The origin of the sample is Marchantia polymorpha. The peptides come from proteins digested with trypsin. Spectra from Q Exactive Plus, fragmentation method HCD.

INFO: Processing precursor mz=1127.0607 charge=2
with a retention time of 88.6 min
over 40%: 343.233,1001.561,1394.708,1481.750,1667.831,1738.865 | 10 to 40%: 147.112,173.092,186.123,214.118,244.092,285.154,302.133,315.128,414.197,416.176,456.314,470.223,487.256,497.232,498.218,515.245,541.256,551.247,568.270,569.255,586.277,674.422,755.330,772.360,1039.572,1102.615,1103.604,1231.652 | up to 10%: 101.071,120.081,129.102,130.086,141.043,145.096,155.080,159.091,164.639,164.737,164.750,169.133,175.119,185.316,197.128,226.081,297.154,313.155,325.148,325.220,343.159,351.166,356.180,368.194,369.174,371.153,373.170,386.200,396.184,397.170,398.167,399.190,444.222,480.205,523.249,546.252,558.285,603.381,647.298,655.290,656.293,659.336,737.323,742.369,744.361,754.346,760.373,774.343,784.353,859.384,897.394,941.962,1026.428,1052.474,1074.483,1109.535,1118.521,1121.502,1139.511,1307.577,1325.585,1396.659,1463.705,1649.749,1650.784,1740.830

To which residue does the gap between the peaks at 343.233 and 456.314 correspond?
Here the gap is 113.081, a match for leucine or isoleucine (L/I) with its residue mass of 113.084.

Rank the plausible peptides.
TAENVAWSYETPTEAFLPVK
Confidence: 99%

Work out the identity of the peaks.
m/z 120.08: imm. F
m/z 129.10: y1-H2O
m/z 130.09: y1-NH3
m/z 145.10: a2
m/z 147.11: y1
m/z 155.08: b2-H2O
m/z 159.09: imm. W
m/z 169.13: int PV-CO
m/z 173.09: b2
m/z 186.12: int NV-CO
m/z 197.13: int PV
m/z 214.12: int NV
m/z 226.08: int EN-H2O
m/z 244.09: int EN
m/z 285.15: int NVA
m/z 302.13: b3
m/z 315.13: int AEN
m/z 325.15: int ENV-H2O
m/z 325.22: y3-H2O
m/z 343.16: int ENV
m/z 343.23: y3
m/z 398.17: b4-H2O
m/z 414.20: int AENV
m/z 416.18: b4
m/z 444.22: int VAWS
m/z 456.31: y4
m/z 497.23: b5-H2O
m/z 498.22: b5-NH3
m/z 515.25: b5
m/z 546.25: int PTEAF
m/z 558.29: a6
m/z 568.27: b6-H2O
m/z 569.26: b6-NH3
m/z 586.28: b6
m/z 603.38: y5
m/z 659.34: int PTEAFL
m/z 674.42: y6
m/z 744.36: a7
m/z 754.35: b7-H2O
m/z 755.33: b7-NH3
m/z 772.36: b7
m/z 859.38: b8
m/z 1001.56: y9
m/z 1102.62: y10
m/z 1231.65: y11
m/z 1394.71: y12
m/z 1481.75: y13
m/z 1650.78: y14-NH3
m/z 1667.83: y14
m/z 1738.87: y15

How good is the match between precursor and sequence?
Referenced to the computed m/z of 1127.0573, the error is +3.0 ppm.

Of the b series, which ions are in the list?
b2, b3, b4, b5, b6, b7 and b8.

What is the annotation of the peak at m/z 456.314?
m/z 456.314: y4, the last 4 residues (LPVK), charge 1+.

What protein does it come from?
DUF427 domain-containing protein (AXG93_2931s1070, A0A176VXI3), residues 262 to 281.